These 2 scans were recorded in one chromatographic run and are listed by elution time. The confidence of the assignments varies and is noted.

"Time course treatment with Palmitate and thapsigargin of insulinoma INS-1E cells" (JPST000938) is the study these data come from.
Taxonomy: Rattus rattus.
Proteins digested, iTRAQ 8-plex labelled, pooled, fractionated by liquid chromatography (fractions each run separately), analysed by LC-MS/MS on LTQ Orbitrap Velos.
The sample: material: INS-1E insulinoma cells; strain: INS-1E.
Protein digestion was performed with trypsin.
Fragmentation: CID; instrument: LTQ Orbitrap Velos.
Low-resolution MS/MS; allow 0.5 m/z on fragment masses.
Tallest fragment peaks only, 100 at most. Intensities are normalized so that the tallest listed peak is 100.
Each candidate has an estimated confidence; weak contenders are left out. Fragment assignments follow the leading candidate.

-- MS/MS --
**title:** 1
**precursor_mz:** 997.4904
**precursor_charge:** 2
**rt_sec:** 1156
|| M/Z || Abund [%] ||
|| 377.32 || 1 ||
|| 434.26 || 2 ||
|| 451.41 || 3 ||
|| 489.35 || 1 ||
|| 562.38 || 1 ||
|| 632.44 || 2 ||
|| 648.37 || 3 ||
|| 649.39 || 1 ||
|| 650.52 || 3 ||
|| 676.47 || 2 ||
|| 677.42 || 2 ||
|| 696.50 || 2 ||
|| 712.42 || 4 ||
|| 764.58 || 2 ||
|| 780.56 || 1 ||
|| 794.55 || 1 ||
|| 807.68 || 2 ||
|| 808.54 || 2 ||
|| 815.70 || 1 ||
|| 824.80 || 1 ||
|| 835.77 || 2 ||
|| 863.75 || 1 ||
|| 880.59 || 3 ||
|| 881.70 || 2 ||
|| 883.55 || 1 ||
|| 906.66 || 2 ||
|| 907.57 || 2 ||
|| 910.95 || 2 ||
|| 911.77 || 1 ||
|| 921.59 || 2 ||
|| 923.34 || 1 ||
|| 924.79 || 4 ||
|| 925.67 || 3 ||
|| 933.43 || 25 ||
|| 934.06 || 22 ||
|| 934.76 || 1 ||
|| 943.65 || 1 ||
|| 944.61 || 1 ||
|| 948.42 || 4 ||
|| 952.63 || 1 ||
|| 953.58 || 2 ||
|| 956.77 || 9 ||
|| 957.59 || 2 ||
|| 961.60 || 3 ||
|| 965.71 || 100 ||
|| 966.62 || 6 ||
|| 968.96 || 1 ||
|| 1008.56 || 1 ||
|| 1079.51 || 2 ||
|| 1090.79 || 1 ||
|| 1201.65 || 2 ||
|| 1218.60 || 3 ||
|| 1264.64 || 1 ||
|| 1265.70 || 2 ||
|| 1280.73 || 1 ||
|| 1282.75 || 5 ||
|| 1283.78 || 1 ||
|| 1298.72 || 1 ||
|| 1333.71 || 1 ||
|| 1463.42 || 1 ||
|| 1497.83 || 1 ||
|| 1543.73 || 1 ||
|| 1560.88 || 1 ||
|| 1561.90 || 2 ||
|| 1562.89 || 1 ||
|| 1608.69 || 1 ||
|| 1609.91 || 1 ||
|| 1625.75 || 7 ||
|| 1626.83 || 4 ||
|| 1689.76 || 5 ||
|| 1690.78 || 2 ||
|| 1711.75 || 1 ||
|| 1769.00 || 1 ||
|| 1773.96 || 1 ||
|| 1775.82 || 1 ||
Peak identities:
ion	m/z
y1	451.41
y3	650.52
b1	434.26
b3	696.50
y3-H2O	632.44
Match: (+304.21)-EM(+15.99)DQTM(+31.99)AANAQK(+304.21)
Conf.: tentative
Could also be: none
Observed mass: 1992.966 Da

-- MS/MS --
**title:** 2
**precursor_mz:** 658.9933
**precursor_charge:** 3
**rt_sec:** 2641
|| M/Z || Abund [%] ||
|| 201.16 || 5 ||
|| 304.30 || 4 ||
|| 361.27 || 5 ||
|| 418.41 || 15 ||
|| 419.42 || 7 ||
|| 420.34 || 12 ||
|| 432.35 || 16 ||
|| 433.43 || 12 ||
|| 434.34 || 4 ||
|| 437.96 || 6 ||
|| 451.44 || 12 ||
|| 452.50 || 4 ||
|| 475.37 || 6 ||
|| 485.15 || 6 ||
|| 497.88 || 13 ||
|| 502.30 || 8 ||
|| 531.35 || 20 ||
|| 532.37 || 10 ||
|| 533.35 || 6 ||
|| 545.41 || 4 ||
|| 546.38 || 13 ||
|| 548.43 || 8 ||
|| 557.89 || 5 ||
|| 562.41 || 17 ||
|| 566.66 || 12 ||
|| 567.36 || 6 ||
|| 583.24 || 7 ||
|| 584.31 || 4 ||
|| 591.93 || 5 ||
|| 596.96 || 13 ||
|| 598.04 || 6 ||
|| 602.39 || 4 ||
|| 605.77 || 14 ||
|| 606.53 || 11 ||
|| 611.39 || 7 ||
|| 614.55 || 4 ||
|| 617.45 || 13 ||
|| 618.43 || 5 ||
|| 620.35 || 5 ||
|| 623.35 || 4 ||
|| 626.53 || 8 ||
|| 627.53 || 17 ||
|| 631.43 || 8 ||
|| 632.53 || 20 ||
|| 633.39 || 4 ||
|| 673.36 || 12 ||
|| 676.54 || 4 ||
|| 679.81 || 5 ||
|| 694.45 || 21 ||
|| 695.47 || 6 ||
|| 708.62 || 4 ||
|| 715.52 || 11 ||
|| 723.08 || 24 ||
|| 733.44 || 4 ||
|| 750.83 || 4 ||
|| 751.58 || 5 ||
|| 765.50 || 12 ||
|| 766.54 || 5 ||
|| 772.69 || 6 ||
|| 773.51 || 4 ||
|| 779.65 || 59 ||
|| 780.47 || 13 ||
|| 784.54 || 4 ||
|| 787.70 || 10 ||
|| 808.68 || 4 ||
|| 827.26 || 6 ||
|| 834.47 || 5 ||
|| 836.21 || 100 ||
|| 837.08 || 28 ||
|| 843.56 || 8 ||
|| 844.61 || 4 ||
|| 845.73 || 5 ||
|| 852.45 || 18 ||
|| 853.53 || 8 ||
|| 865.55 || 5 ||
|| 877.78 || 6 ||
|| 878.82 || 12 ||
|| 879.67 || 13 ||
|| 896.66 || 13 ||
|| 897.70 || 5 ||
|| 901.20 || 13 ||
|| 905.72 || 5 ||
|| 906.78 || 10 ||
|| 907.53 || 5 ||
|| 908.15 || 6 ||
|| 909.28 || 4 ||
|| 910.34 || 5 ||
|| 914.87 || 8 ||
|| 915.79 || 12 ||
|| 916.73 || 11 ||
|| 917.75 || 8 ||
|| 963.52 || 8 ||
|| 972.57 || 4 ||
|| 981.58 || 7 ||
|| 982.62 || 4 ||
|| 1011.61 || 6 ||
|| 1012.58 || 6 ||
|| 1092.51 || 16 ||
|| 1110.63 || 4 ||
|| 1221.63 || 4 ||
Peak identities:
ion	m/z
y2	304.30
y3	361.27
y4	432.35
y5	531.35
y6	694.45
y7	765.50
y8	852.45
y9	981.58
y10++	566.66
y11++	631.43
y12++	679.81
y13++	715.52
y15++	779.65
b1	418.41
b2	475.37
b3	546.38
b4	617.45
b6	843.56
b8++	562.41
b9++	605.77
b11++	723.08
b14++	836.21
b15++	901.20
y8-H2O	834.47
y9-H2O	963.52
b9-H2O++	596.96
b10-H2O++	632.53
y5 M+1	532.37
b4 M+1	618.43
y6 M+1	695.47
y7 M+1	766.54
b6 M+1	844.61
y8 M+1	853.53
y9 M+1	982.62
Match: (+304.21)-LGAAPEEESAYVAGER with a sodium ion in place of a proton (+21.982 Da); the site is not settled
Conf.: good
Could also be: none
Observed mass: 1973.958 Da